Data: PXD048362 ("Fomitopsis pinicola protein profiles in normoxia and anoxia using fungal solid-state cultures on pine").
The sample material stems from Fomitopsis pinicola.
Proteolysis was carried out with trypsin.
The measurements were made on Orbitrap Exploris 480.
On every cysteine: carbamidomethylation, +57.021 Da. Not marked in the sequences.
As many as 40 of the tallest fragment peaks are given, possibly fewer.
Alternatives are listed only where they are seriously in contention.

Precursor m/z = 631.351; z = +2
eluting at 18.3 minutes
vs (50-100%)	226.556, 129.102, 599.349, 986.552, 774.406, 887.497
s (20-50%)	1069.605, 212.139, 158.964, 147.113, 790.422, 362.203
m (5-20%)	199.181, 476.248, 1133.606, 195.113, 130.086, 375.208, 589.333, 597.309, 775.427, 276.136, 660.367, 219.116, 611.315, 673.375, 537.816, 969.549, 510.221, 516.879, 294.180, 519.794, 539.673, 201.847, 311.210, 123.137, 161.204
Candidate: KM(+15.99)VINALNSGAK
Confidence: 99%
Not ruled out: none in contention
PTMs: oxidation on M2
Molecular formula: C53H96N16O17S
Calculated monoisotopic mass: 1260.6860 Da
Intensity explained: 65%
Bond coverage: 9 of 11
Order taken from the database: S9-A11
Peaks accounted for: 147.11 [y1], 362.20 [y4], 476.25 [y5], 589.33 [y6], 660.37 [y7], 774.41 [y8], 887.50 [y9], 986.55 [y10], 1133.61 [y11], 276.14 [b2], 375.21 [b3], 673.38 [b6], 129.10 [y1-H2O], 130.09 [y1-NH3], 969.55 [y10-NH3], 1069.61 [y11-CH4SO], 212.14 [b2-CH4SO], 311.21 [b3-CH4SO], 599.35 [p-CH4SO(2+)]